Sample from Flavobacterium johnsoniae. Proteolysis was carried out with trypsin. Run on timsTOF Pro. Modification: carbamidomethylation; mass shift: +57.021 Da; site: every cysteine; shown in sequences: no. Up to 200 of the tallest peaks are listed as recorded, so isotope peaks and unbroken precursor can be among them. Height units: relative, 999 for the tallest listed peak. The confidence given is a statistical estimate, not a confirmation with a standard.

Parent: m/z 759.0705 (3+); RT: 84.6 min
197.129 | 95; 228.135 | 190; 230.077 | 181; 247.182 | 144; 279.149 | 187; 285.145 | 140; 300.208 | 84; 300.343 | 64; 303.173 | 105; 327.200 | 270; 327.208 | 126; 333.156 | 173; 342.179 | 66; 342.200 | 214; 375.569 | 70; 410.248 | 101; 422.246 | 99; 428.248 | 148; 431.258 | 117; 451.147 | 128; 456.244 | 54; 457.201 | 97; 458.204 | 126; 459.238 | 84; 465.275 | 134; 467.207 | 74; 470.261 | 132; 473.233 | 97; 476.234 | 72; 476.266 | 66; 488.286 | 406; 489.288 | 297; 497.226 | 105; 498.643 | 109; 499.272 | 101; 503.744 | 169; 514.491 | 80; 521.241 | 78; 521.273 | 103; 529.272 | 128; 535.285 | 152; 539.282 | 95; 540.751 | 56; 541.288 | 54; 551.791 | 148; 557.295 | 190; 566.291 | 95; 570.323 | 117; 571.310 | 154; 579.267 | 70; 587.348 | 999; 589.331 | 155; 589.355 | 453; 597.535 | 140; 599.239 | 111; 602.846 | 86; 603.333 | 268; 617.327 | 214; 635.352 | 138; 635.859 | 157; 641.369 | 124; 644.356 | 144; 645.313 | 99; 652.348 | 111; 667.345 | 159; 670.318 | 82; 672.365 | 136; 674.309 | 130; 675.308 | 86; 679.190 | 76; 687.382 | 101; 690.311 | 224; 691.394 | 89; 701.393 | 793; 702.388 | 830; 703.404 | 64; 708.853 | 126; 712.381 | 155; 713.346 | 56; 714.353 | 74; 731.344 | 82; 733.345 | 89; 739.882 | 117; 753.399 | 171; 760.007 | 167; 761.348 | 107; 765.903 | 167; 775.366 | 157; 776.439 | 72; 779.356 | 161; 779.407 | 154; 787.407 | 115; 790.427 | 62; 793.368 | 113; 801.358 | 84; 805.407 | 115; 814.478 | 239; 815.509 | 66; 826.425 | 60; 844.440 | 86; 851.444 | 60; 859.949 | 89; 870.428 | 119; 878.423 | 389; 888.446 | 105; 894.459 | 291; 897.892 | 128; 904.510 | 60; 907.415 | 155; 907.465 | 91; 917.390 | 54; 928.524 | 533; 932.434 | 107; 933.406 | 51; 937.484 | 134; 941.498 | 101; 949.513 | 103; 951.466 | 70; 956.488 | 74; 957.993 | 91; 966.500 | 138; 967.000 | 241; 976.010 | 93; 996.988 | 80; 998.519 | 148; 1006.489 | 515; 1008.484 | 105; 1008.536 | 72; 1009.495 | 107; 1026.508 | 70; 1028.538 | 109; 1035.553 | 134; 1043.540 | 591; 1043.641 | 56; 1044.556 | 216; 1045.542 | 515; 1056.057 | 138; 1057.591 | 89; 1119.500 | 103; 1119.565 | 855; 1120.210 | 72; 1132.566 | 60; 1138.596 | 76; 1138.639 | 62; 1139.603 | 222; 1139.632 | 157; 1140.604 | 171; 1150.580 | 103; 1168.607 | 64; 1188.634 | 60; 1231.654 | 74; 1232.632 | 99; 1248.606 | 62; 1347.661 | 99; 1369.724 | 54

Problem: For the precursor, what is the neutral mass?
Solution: 2274.190 Da, calculated as (m/z − 1.00728) × 3.

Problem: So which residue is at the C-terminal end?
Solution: Lysine (K).

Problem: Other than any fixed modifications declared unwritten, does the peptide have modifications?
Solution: Nope.

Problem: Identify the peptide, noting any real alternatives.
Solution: VAGVTESSFQLIDNINVGGQVK
Conf.: 99%
Next best: nothing close

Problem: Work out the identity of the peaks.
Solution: 228.135 -> b3, 327.200 -> b4, 342.179 -> NIN internal, 342.200 -> LID internal, 410.248 -> b5-H2O, 428.248 -> b5, 431.258 -> y4, 456.244 -> y9-NH3++, 457.201 -> DNIN internal, 470.261 -> QLID internal, 488.286 -> y5, 539.282 -> b6-H2O, 557.295 -> b6, 570.323 -> y6-NH3, 587.348 -> y6, 635.352 -> y12++, 635.859 -> y12++ 13C, 701.393 -> y7, 713.346 -> b8-H2O, 731.344 -> b8, 753.399 -> p-NH3+++, 814.478 -> y8, 851.444 -> y16-NH3++, 859.949 -> y16++, 878.423 -> b9, 928.524 -> y9, 966.500 -> y18-NH3++, 967.000 -> y18-NH3++ 13C, 1006.489 -> b10, 1026.508 -> y10-NH3, 1043.540 -> y10, 1119.565 -> b11, 1138.639 -> y11-H2O, 1139.603 -> y11-NH3, 1140.604 -> y11-NH3 13C, 1232.632 -> b12, 1347.661 -> b13

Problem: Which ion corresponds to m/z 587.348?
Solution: m/z 587.348 is y6: the last 6 residues (VGGQVK), charge 1+.

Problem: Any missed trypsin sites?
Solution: No.